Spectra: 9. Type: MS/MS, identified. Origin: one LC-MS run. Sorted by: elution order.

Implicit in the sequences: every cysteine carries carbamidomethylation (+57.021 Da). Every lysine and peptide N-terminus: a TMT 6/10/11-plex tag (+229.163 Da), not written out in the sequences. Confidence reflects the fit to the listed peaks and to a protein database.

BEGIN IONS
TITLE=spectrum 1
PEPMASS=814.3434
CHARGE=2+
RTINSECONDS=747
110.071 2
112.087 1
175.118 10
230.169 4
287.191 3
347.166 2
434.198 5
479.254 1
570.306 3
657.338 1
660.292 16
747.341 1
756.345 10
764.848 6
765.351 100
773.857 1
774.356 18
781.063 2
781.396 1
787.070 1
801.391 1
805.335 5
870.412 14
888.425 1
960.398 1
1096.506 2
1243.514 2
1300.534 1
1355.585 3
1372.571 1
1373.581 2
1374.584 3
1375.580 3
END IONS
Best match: GPGESSGS(ph)PESGDR
P(correct): 0.98
Close rivals: -
Calculated monoisotopic mass: 1626.6726 Da
Matched intensity: 76%
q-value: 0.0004
Ion assignments:
ion	m/z
imm R-17	112.09
y1	175.12
whole tag	230.17
b1	287.19
y3	347.17
y4	434.20
b4	570.31
b5	657.34
y6	660.29
p-98^2	765.35
b7	801.39
p-18^2	805.34
b8-98	870.41
y10-98	960.40
b10-98	1096.51
y13-98	1243.51
b13-98	1355.59

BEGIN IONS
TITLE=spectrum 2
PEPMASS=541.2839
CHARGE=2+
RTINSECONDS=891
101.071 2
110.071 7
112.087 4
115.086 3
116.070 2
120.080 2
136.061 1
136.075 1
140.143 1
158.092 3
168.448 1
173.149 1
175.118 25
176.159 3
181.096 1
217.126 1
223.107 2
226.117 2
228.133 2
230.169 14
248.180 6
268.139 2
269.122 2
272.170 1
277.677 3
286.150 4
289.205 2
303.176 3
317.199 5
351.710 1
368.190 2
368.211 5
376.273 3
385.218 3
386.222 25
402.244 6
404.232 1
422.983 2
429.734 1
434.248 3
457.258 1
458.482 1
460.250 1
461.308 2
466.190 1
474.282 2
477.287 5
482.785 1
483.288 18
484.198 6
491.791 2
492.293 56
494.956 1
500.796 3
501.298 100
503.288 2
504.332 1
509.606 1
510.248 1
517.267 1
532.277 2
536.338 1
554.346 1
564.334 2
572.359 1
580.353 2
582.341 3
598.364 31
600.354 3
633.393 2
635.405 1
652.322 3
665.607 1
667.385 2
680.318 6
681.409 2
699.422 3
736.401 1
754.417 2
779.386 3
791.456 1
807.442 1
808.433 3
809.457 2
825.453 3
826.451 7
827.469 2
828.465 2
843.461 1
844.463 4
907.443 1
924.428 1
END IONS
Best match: SS(ph)PVVQR
P(correct): 0.99
Close rivals: -
Calculated monoisotopic mass: 1080.5532 Da
Matched intensity: 46%
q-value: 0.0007
Ion assignments:
ion	m/z
imm Q	101.07
imm R-17	112.09
y1-17	158.09
y1	175.12
int. VQ	228.13
whole tag	230.17
y2-17	286.15
a1	289.21
y2	303.18
b1	317.20
y3-17	385.22
b2-98	386.22
y3	402.24
b2-18	466.19
b2	484.20
p-98^2	492.29
p-18^2	532.28
b4-98	582.34
y5	598.36
a4	652.32
y6-98	667.39
b4	680.32
b5-98	681.41
b5	779.39
b6	907.44

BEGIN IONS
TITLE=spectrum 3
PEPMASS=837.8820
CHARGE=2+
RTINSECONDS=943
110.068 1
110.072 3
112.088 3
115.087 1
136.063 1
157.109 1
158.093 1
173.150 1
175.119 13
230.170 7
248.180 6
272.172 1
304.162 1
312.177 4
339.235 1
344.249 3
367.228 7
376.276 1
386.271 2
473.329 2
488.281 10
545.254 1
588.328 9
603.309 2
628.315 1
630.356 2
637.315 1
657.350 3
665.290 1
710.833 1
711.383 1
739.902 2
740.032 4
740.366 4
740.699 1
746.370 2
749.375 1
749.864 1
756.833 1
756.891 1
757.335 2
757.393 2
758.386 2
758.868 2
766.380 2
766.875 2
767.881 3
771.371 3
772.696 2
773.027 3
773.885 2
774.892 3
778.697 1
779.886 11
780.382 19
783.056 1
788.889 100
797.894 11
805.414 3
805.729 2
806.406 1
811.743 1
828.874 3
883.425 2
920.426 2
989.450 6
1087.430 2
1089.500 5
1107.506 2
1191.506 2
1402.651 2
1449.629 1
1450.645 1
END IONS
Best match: RSDS(ph)TSEDALER
P(correct): 0.95
Close rivals: -
Calculated monoisotopic mass: 1673.7461 Da
Matched intensity: 56%
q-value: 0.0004
Ion assignments:
ion	m/z
imm R-17	112.09
y1-18	157.11
y1-17	158.09
y1	175.12
whole tag	230.17
y2	304.16
b1	386.27
y4	488.28
b8-98^2	545.25
b3	588.33
y5	603.31
b10-98^2	637.32
b4-98	657.35
p-98^2	788.89
p-18^2	828.87
y8	920.43
y9-98	989.45
y9	1087.43
b8-98	1089.50
y11-98	1191.51
b11-98	1402.65

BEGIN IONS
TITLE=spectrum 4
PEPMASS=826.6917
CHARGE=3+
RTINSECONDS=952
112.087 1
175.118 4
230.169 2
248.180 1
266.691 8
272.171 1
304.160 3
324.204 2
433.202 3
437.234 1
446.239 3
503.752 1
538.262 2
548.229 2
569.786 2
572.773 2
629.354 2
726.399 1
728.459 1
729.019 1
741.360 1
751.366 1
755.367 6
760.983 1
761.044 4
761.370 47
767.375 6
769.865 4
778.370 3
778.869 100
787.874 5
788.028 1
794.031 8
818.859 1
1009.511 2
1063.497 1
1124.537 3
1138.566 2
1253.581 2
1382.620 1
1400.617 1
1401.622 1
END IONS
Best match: RENPPAEDS(ph)S(ph)DEDDKR
P(correct): 0.90
Close rivals: -
Calculated monoisotopic mass: 2477.0515 Da
Matched intensity: 16%
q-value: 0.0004
Ion assignments:
ion	m/z
imm R-17	112.09
y1	175.12
whole tag	230.17
y2^2	266.69
y3^2	324.20
y5-18^2	437.23
y5^2	446.24
y6^2	503.75
y7-98^2	538.26
b8^2	569.79
b3	629.35
p-98^3	794.03
b8	1138.57

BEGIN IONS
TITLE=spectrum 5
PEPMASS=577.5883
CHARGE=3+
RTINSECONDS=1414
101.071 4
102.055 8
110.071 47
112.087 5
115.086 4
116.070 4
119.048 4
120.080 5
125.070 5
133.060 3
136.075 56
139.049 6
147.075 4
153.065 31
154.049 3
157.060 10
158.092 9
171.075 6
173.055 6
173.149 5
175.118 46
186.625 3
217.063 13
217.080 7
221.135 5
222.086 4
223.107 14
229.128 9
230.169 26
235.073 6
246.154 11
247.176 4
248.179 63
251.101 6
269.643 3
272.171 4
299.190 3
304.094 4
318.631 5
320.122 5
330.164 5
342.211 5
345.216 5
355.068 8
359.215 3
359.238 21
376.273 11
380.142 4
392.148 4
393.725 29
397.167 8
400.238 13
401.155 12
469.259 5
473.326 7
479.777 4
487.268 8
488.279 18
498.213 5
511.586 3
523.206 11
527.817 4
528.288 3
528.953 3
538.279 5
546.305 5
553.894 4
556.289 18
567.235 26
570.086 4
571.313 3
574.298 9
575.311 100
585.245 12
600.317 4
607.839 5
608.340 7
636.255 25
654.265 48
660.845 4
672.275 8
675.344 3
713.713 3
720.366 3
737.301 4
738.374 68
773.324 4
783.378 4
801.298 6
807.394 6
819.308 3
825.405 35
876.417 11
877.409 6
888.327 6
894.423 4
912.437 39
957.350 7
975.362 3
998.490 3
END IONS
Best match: S(ph)TSSM(ox)SSYSELAR
P(correct): 0.95
Close rivals: -
Calculated monoisotopic mass: 1729.7433 Da
Matched intensity: 58%
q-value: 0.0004
Ion assignments:
ion	m/z
imm E	102.06
imm R-17	112.09
imm Y	136.08
y1-17	158.09
y1	175.12
int. SM(ox)-18	217.06
int. SE	217.08
int. SY-28	223.11
y2-17	229.13
whole tag	230.17
int. SM(ox)	235.07
y2	246.15
int. SY	251.10
int. SEL	330.16
y3-17	342.21
y3	359.24
int. YSE	380.14
b1	397.17
b2-98	400.24
b3-98	487.27
y4	488.28
b2	498.21
b3-18	567.24
b4-98	574.30
y5	575.31
b3	585.25
b4-18	654.27
b4	672.28
y6-18	720.37
y6	738.37
b5-18	801.30
y7-18	807.39
b5	819.31
y7	825.41
b6-18	888.33
y8-18	894.42
y8	912.44
b7-18	975.36

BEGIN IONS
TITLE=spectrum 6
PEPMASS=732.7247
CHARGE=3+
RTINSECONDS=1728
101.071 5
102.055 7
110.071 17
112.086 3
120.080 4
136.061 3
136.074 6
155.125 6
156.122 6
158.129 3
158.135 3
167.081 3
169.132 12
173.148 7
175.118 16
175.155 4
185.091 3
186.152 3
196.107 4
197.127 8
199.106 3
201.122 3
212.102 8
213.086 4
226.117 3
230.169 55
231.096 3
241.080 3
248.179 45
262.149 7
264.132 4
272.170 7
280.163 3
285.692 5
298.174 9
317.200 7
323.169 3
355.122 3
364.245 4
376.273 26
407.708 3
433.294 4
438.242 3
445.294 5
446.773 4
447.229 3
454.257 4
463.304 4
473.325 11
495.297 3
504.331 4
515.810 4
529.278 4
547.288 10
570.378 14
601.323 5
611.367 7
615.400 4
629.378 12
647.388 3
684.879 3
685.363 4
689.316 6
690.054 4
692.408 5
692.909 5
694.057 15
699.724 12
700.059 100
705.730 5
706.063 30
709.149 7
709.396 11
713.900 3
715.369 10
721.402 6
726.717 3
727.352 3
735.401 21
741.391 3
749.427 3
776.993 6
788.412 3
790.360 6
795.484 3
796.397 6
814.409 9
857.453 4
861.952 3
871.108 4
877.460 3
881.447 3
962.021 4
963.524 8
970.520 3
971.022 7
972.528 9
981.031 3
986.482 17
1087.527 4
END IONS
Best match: SHFNPNWKPS(ph)SK
P(correct): 0.85
Close rivals: SHFNPNWKPSS(ph)K, probability 0.15
Calculated monoisotopic mass: 2195.1497 Da
Matched intensity: 37%
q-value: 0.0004
Ion assignments for the leading candidate:
ion	m/z
imm H	110.07
imm F	120.08
whole tag	230.17
b1	317.20
y1	376.27
y2-18	445.29
b2	454.26
y2	463.30
b3	601.32
y4-98	629.38
y8-98^2	692.41
y8-98^2 M+1	692.91
p-98^3	700.06
b4	715.37
p-18^3	726.72
y4	727.35
b8^2	735.40
y8^2	741.39
y9-98^2	749.43
b11-98^2	861.95

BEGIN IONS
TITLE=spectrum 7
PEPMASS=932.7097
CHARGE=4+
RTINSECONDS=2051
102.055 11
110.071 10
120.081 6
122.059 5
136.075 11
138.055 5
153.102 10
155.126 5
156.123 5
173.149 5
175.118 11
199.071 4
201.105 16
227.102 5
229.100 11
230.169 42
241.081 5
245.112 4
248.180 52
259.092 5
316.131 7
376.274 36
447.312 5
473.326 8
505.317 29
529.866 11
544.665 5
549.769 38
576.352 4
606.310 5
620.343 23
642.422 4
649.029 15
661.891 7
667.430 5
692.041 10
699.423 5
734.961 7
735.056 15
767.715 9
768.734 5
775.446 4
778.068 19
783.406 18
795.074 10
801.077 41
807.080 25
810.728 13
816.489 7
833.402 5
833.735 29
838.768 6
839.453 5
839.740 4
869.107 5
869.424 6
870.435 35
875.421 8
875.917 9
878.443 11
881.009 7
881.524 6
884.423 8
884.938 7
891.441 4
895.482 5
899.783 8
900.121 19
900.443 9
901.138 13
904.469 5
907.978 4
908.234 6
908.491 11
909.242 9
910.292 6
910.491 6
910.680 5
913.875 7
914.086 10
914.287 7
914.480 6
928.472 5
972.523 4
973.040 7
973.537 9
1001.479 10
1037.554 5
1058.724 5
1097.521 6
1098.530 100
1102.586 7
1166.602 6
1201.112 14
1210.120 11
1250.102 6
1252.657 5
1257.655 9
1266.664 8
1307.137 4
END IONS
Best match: KGGKPGAANYES(ph)DEEESLPMSYDEK
P(correct): 0.99
Close rivals: -
Calculated monoisotopic mass: 3726.8147 Da
Matched intensity: 44%
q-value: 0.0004
Ion assignments:
ion	m/z
imm E	102.06
imm Y	136.08
whole tag	230.17
int. PMS	316.13
y1	376.27
y2	505.32
b4^2	529.87
b10^3	544.67
y7^2	549.77
y8^2	606.31
y3	620.34
b7^2	642.42
b9^2	734.96
b15^3	767.72
y4	783.41
b16^3	810.73
b10^2	816.49
b17^3	839.74
y5	870.44
b11^2	881.01
b13-98^2	973.04
b13-98^2 M+1	973.54
y6	1001.48
b14-98^2	1037.55
b4	1058.72
y7	1098.53
b16-98^2	1166.60
b17-98^2	1210.12
b17-18^2	1250.10
b18-98^2	1266.66
b18-17^2	1307.14

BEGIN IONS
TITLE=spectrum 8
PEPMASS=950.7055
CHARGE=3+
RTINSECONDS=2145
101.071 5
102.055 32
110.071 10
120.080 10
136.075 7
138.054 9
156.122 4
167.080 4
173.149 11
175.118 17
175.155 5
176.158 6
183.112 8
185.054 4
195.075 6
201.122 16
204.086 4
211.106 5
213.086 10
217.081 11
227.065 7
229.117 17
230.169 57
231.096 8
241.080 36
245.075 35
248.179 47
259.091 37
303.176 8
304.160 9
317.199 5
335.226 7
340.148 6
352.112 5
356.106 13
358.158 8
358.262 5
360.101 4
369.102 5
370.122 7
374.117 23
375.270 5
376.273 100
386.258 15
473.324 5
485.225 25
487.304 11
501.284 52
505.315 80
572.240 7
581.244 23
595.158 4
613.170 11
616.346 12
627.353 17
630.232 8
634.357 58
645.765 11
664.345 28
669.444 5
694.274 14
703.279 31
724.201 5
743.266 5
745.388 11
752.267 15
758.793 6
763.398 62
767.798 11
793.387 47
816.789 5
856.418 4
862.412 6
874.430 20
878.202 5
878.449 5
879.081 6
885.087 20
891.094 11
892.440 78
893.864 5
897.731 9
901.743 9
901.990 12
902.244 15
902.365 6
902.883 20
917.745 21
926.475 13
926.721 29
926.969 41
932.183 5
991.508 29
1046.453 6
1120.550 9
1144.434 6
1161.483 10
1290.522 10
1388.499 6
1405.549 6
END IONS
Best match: GVDYES(ph)S(ph)DDEDEEVEEEEK
P(correct): 0.99
Close rivals: -
Calculated monoisotopic mass: 2849.0982 Da
Matched intensity: 48%
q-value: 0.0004
Ion assignments:
ion	m/z
imm E	102.06
imm Y	136.08
whole tag	230.17
int. EEV-18	340.15
int. EDE-18	356.11
int. EEV	358.16
a2	358.26
int. DDE	360.10
int. EDE	374.12
y1	376.27
b2	386.26
y2-18	487.30
b3	501.28
y2	505.32
y3-18	616.35
y3	634.36
b4	664.35
y4-18	745.39
y4	763.40
b5	793.39
b6-98	862.41
y5-18	874.43
y5	892.44
y6	991.51
y7	1120.55
b8-98	1144.43
b10-98	1388.50

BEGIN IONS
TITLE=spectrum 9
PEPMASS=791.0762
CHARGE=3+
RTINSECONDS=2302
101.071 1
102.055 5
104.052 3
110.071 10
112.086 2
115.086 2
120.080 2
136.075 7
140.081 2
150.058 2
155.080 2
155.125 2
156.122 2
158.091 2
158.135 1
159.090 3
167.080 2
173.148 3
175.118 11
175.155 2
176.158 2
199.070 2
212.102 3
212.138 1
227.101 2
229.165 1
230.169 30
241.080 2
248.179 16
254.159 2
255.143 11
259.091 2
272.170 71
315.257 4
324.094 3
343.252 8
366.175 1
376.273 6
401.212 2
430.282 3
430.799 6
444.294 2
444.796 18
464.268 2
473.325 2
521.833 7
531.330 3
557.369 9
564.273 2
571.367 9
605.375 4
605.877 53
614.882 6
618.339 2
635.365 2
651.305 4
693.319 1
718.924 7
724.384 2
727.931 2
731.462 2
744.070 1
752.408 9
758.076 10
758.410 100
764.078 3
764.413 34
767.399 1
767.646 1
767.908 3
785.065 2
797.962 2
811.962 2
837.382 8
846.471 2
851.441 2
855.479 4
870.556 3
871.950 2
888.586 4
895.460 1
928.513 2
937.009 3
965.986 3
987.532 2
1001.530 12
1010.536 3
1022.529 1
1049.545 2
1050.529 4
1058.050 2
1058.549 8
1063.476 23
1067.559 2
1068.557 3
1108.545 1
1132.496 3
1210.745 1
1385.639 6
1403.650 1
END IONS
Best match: LSTKPGVS(ph)PEWSYEPR
P(correct): 0.99
Close rivals: -
Calculated monoisotopic mass: 2370.2027 Da
Matched intensity: 68%
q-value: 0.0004
Ion assignments:
ion	m/z
imm E	102.06
imm R-17	112.09
imm Y	136.08
int. PG	155.08
y1-17	158.09
imm W	159.09
y1	175.12
int. PE	227.10
whole tag	230.17
y2-18	254.16
y2-17	255.14
y2	272.17
a1	315.26
int. GVS(ph)	324.09
b1	343.25
y3	401.21
b2	430.28
b4^2	444.80
b6^2	521.83
b3	531.33
y4	564.27
b7^2	571.37
b8-98^2	605.88
y5	651.31
y12-98^2	693.32
b10-98^2	718.92
p-98^3	758.41
b10^2	767.91
p-18^3	785.07
b11-98^2	811.96
y6	837.38
b12-98^2	855.48
y13-98^2	871.95
b4	888.59
b12-18^2	895.46
b13-98^2	937.01
y15-98^2	965.99
b14-98^2	1001.53
y8	1063.48
y9-98	1132.50
b8-98	1210.75
y12-98	1385.64

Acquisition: The sample was sourced from Danio rerio. The study asks how loss of the fatty acid elongase elovl6 rewires lipid and glucose metabolism in zebrafish liver. Livers of wild-type and elovl6 knockout fish (three fish pooled per sample, three samples per genotype) were analysed by transcriptomics, TMT proteomics and TMT phosphoproteomics. These runs are high-pH fractions of one TMT-labelled, phosphopeptide-enriched pool holding both genotypes. The sample: material: liver; extract: IMAC phosphopeptide enrichment; tmt mix: wild type and elovl6 knockout livers. The proteins were cleaved with trypsin. Instrument = Q Exactive Plus; fragmentation = HCD.